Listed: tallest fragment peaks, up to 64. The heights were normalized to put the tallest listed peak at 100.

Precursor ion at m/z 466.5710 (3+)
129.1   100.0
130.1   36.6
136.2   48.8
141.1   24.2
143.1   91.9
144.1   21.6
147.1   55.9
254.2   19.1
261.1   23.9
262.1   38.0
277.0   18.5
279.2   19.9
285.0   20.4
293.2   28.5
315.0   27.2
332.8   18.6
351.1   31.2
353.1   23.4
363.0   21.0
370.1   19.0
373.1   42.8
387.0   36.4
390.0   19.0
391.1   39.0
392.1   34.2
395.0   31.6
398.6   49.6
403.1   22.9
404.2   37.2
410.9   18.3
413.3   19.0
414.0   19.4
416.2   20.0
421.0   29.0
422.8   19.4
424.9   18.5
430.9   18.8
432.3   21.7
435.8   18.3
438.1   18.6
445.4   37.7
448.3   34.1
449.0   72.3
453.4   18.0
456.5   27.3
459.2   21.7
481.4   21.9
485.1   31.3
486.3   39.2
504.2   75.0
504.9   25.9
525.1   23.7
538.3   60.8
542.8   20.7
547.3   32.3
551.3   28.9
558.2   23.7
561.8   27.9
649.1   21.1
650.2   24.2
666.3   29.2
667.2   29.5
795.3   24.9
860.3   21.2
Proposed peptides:
1) M[+15.9949]KDIVKEFEDK 99%
Modifications: oxidation on M1; Cleavages seen: 6 of 10; Order not shown by the fragments: M1-K2, D3-V5, F8-E9
Marked peaks: {"129.1": "y1-H2O", "538.3": "y4", "147.1": "y1", "398.6": "y6^2+", "391.1": "y3 or b3", "262.1": "y2", "667.2": "y5", "561.8": "y9^2+", "795.3": "y6", "860.3": "b7", "363.0": "a3", "430.9": "b7^2+"}

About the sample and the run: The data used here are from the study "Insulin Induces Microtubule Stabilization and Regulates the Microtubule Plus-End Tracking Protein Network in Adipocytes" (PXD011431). The study covers Rattus norvegicus and Mus musculus. Fragment tolerance: 0.5 m/z.